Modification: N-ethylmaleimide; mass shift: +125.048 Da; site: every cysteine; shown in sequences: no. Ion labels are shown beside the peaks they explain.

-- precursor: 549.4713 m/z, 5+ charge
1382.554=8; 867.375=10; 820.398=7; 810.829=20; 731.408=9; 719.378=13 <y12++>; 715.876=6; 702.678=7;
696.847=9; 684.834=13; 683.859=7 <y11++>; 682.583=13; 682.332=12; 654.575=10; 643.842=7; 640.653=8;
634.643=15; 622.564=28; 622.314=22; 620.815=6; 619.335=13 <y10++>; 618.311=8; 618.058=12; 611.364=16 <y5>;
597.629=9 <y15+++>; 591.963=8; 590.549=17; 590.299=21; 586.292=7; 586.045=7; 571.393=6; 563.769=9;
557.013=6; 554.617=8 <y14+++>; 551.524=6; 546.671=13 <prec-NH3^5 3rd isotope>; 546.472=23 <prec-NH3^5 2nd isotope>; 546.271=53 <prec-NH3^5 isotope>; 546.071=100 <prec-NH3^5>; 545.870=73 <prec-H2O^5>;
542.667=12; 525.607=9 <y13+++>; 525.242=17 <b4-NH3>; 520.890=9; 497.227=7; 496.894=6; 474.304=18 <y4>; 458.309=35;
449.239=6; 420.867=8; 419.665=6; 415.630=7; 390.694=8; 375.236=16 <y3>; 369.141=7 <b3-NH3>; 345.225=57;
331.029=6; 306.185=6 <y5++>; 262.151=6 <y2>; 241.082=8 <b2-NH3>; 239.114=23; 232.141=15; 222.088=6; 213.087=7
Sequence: QEQRPWQESHAELEQQQHVISR
Confidence: 90%
Formula: C116H179N39O39
Theoretical neutral mass: 2742.3222 Da
Error: -0.8 ppm
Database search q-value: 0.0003
Residues the ladder does not order: Q1-Q7, L13-Q17, S21-R22

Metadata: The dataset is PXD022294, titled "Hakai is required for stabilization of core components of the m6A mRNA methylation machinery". The sample comes from Drosophila melanogaster. Conditions of this sample: strain: S2R+; material: cells; genotype: control knockdown (lacZ dsRNA). Enzyme: trypsin. Instrument and fragmentation method: Q Exactive Plus, HCD.